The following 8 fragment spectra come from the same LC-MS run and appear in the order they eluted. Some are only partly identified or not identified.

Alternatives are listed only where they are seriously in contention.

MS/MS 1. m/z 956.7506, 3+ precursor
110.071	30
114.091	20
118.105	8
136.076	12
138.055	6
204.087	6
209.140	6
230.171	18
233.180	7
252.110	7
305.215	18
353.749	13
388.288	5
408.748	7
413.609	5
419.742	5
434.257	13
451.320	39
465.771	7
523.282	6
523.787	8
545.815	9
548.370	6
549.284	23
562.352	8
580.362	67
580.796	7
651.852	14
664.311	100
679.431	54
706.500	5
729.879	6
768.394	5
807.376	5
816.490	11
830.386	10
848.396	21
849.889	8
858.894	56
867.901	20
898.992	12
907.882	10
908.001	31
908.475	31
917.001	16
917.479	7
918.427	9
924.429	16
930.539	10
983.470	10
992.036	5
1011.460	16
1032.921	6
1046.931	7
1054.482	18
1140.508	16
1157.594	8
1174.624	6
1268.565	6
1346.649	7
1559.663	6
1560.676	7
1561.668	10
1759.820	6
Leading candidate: [+304.2071]-EDDPSYEQSS[+79.9663]GEDDGGHVEK[+304.2071] 0.55 / [+304.2071]-EDDPSYEQS[+79.9663]SGEDDGGHVEK[+304.2071] 0.40
Localization is not certain.
Protein: S100P-binding protein (S100PBP, Q96BU1)
Precursor neutral mass: 2867.230 Da
Assignments, assuming the first: y1 = 451.320 | y2 = 580.362 | y3 = 679.431 | y4 = 816.490 | y4++ = 408.748 | y6 = 930.539 | y6++ = 465.771 | y7++ = 523.282 | y8++ = 580.796 | y10 = 1346.649 | b1 = 434.257 | b2 = 549.284 | b3 = 664.311 | b5 = 848.396 | b6 = 1011.460 | b7 = 1140.508 | b8 = 1268.565 | y2-H2O = 562.352 | y14-H3PO4 = 1759.820 | b5-H2O = 830.386 | a6 = 983.470 | GGH internal = 252.110 | imm. H = 110.071 | imm. Y = 136.076 | intact tag = 305.215

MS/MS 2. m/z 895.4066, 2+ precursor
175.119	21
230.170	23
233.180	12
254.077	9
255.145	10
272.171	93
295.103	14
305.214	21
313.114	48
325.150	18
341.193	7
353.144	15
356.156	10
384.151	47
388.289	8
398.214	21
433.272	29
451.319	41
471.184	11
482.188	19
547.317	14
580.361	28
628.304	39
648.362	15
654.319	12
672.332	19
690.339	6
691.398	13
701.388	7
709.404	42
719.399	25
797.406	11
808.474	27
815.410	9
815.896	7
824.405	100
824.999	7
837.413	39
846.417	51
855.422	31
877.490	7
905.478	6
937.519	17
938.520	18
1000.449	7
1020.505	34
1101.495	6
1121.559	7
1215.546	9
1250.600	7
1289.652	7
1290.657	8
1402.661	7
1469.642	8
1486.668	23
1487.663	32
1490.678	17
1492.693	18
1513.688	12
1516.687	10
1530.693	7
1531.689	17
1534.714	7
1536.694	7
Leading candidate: [+304.2071]-QNTAWDTETS[+79.9663]PR 0.98
Protein: Trinucleotide repeat-containing gene 6A protein (TNRC6A, Q8NDV7)
Precursor neutral mass: 1788.799 Da
Assignments: y1 = 175.119 | y2 = 272.171 | b1 = 433.272 | b2 = 547.317 | b3 = 648.362 | b4 = 719.399 | b5 = 905.478 | b6 = 1020.505 | b7 = 1121.559 | b8 = 1250.600 | y2-NH3 = 255.145 | y3-H3PO4 = 341.193 | y6-H3PO4 = 672.332 | b4-H2O = 701.388 | a5 = 877.490 | precursor-H3PO4++ = 846.417 | intact tag = 305.214

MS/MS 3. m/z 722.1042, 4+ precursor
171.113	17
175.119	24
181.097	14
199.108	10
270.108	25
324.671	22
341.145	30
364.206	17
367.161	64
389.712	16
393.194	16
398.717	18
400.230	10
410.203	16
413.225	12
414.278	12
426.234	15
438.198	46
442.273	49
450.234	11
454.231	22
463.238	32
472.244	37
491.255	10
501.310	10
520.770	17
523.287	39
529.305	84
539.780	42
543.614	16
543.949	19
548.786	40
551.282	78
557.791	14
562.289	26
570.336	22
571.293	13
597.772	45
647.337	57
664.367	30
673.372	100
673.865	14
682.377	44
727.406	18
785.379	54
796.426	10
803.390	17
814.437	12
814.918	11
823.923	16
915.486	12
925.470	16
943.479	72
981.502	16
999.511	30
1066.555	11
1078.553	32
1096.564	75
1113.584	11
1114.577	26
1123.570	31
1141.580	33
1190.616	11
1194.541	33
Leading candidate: [+304.2071]-HSPTSEPTPPGDALPPVSS[+79.9663]PHTHR 0.80 / [+304.2071]-HSPTSEPTPPGDALPPVS[+79.9663]SPHTHR 0.15
Localization is not certain.
Protein: Epidermal growth factor receptor kinase substrate 8-like protein 2 (EPS8L2, Q9H6S3)
Precursor neutral mass: 2884.388 Da
Assignments, assuming the first: y1 = 175.119 | y3 = 413.225 | y5 = 647.337 | y10 = 1194.541 | y10++ = 597.772 | b1 = 442.273 | b2 = 529.305 | b4 = 727.406 | b4++ = 364.206 | b5 = 814.437 | b6 = 943.479 | b6++ = 472.244 | b7++ = 520.770 | b8 = 1141.580 | b8++ = 571.293 | y7-H3PO4 = 803.390 | y9-H3PO4 = 999.511 | y10-H3PO4 = 1096.564 | y10-H3PO4++ = 548.786 | y16-H3PO4++ = 823.923 | b5-H2O = 796.426 | b5-H2O++ = 398.717 | b6-H2O = 925.470 | b6-H2O++ = 463.238 | b8-H2O = 1123.570 | b8-H2O++ = 562.289 | a1 = 414.278 | a2 = 501.310 | a6 = 915.486 | a8 = 1113.584 | PT-CO internal = 171.113 | PT-H2O internal = 181.097 | PT internal = 199.108 | PGD internal = 270.108 | PGDA internal = 341.145 | PPGD internal = 367.161 | PPGDA internal = 438.198 | PTPPG internal = 450.234 | PGDAL internal = 454.231 | PPGDAL internal = 551.282

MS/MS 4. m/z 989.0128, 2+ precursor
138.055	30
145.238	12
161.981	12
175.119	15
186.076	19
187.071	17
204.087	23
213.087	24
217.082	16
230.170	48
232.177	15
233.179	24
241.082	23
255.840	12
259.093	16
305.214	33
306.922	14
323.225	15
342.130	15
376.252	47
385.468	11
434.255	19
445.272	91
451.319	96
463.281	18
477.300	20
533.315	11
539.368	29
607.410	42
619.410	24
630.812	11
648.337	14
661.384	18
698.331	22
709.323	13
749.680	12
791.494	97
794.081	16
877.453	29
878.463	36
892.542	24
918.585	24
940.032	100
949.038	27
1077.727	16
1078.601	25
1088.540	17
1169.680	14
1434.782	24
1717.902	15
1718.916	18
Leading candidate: [+304.2071]-AS[+79.9663]PSTAGETPSGVK[+304.2071] 0.90 / [+304.2071]-ASPS[+79.9663]TAGETPSGVK[+304.2071] 0.05
Localization is not certain.
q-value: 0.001
Protein: Translation initiation factor eIF2B subunit delta (EIF2B4, Q9UI10)
Precursor neutral mass: 1976.011 Da
Assignments, assuming the first: y1 = 451.319 | y3 = 607.410 | y5 = 791.494 | y6 = 892.542 | y8 = 1078.601 | y12 = 1434.782 | b1 = 376.252 | b2-H3PO4 = 445.272 | b4-H2O = 709.323 | precursor-H3PO4++ = 940.032 | GE internal = 187.071 | intact tag = 305.214

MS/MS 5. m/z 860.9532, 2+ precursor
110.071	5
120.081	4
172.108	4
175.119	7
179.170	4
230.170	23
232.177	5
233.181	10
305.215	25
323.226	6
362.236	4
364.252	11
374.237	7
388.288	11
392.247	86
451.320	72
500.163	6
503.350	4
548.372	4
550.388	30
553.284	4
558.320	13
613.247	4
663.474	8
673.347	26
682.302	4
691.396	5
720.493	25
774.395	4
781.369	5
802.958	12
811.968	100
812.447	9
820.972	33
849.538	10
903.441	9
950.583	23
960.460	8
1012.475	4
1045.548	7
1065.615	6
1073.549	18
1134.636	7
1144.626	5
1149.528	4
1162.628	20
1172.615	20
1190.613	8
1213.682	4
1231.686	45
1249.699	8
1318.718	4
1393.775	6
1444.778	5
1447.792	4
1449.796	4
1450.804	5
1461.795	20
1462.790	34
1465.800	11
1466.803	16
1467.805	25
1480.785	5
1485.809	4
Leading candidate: [+304.2071]-SPS[+79.9663]DTEGLVK[+304.2071] 0.95
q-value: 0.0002
Protein: Myelin protein zero-like protein 1 (MPZL1, O95297)
Precursor neutral mass: 1719.892 Da
Assignments: y1 = 451.320 | y2 = 550.388 | y3 = 663.474 | y4 = 720.493 | y5 = 849.538 | y6 = 950.583 | y7 = 1065.615 | b1 = 392.247 | y8-H3PO4 = 1134.636 | y9-H3PO4 = 1231.686 | b3-H3PO4 = 558.320 | b4-H3PO4 = 673.347 | b5-H3PO4 = 774.395 | b6-H3PO4 = 903.441 | b7-H3PO4 = 960.460 | b8-H3PO4 = 1073.549 | b9-H3PO4 = 1172.615 | a1 = 364.252 | precursor-H3PO4++ = 811.968 | intact tag = 305.215

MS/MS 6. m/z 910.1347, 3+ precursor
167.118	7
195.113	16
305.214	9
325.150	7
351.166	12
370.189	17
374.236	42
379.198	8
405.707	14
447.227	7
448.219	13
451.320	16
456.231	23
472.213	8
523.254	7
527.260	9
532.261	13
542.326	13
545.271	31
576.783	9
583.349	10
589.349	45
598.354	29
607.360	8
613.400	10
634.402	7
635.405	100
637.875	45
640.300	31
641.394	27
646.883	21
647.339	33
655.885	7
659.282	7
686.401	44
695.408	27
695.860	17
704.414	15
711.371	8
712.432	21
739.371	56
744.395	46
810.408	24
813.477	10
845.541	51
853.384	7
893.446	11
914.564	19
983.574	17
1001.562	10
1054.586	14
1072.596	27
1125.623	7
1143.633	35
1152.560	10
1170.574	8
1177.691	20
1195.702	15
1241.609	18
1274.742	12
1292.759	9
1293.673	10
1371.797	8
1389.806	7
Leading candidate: [+304.2071]-S[+79.9663]PAVATSTAAPPPPSS[+79.9663]PLPSK[+304.2071] 0.95
Protein: Ubiquitin-associated protein 2-like (UBAP2L, Q14157)
Precursor neutral mass: 2727.382 Da
Assignments: y1 = 451.320 | y3 = 635.405 | y5 = 845.541 | y9 = 1293.673 | y9++ = 647.339 | y11++ = 744.395 | b1 = 472.213 | b3 = 640.300 | b4 = 739.371 | b5 = 810.408 | b9 = 1170.574 | b10 = 1241.609 | y6-H3PO4 = 914.564 | y9-H3PO4 = 1195.702 | y9-H3PO4++ = 598.354 | y10-H3PO4 = 1292.759 | y10-H3PO4++ = 646.883 | y11-H3PO4 = 1389.806 | y11-H3PO4++ = 695.408 | b3-H3PO4 = 542.326 | b4-H3PO4 = 641.394 | b5-H3PO4 = 712.432 | b6-H3PO4 = 813.477 | b6-H2O = 893.446 | b8-H3PO4 = 1001.562 | b9-H3PO4 = 1072.596 | b9-H2O = 1152.560 | b10-H3PO4 = 1143.633 | a4 = 711.371 | PP-CO internal = 167.118 | PP internal = 195.113 | PPPS internal = 379.198 | PPSS[+79.9663]PL internal = 659.282 | intact tag = 305.214

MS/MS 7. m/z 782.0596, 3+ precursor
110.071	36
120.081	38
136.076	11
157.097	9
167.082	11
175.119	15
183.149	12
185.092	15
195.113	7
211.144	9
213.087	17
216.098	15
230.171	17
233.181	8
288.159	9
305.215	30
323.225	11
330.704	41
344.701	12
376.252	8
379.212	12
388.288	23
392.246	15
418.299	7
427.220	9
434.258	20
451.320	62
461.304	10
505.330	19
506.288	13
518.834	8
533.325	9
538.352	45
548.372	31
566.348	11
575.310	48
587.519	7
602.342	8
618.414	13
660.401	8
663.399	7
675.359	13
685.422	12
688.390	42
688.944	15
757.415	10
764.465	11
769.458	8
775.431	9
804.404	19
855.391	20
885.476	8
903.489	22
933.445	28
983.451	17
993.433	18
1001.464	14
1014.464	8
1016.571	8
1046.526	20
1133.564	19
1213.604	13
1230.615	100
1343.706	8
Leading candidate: [+304.2071]-SNS[+79.9663]ISQIPSLEEMQQLR 0.99
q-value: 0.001
Protein: TGF-beta-activated kinase 1 and MAP3K7-binding protein 2 (TAB2, Q9NYJ8)
Precursor neutral mass: 2343.157 Da
Assignments: y1 = 175.119 | y5 = 675.359 | y6 = 804.404 | y7 = 933.445 | y8 = 1046.526 | y9 = 1133.564 | y10 = 1230.615 | y11 = 1343.706 | b1 = 392.246 | b2 = 506.288 | b6 = 1001.464 | b3-H3PO4 = 575.310 | b4-H3PO4 = 688.390 | b5-H3PO4 = 775.431 | b5-H2O = 855.391 | b6-H3PO4 = 903.489 | b6-H2O = 983.451 | b7-H3PO4 = 1016.571 | PSLE internal = 427.220 | intact tag = 305.215

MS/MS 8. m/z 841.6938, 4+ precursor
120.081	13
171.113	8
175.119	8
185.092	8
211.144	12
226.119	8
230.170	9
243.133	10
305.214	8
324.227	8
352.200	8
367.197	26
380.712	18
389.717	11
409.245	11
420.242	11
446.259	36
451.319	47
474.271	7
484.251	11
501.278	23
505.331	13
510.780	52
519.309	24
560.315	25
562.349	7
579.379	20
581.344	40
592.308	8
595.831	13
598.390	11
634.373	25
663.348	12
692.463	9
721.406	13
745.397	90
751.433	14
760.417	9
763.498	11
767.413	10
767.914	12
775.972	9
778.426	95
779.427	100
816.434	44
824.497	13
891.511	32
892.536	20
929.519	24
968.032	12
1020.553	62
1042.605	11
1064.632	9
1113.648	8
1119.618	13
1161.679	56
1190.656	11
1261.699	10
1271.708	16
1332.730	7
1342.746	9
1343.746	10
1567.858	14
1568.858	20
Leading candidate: [+304.2071]-TVESGLEVAAAPSVT[+79.9663]PQAGTALLAPFPTQR 0.55 / [+304.2071]-TVESGLEVAAAPS[+79.9663]VTPQAGTALLAPFPTQR 0.40
Localization is not certain.
Protein: Host cell factor 1 (HCFC1, P51610)
Precursor neutral mass: 3362.746 Da
Assignments, assuming the first: y1 = 175.119 | y4 = 501.278 | y6 = 745.397 | y7 = 816.434 | y8 = 929.519 | y9 = 1042.605 | y10 = 1113.648 | y12 = 1271.708 | y13 = 1342.746 | y15 = 1567.858 | b2 = 505.331 | b3 = 634.373 | b4 = 721.406 | b5 = 778.426 | b6 = 891.511 | b7 = 1020.553 | b8 = 1119.618 | b9 = 1190.656 | b10 = 1261.699 | b11 = 1332.730 | y4-NH3 = 484.251 | b5-H2O = 760.417 | GL internal = 171.113 | PS internal = 185.092 | PQ internal = 226.119 | LE internal = 243.133 | imm. F = 120.081 | intact tag = 305.214 | y13 13C = 1343.746 | y15 13C = 1568.858

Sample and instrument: The sample derives from Homo sapiens. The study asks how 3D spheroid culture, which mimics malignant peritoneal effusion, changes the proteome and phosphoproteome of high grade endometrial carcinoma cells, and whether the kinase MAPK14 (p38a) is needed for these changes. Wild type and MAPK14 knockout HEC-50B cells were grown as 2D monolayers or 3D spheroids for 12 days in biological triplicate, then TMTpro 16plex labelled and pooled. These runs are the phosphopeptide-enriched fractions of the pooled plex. The sample: strain: HEC-50B; material: cells; time: 12 days culture; extract: phosphopeptides (Fe-NTA enrichment); mixed conditions: wild type and MAPK14 knockout, 2D monolayer and 3D spheroid; fraction: 1. Digestion enzyme: trypsin. The instrument in this experiment was Orbitrap Exploris 480; ions were fragmented by HCD.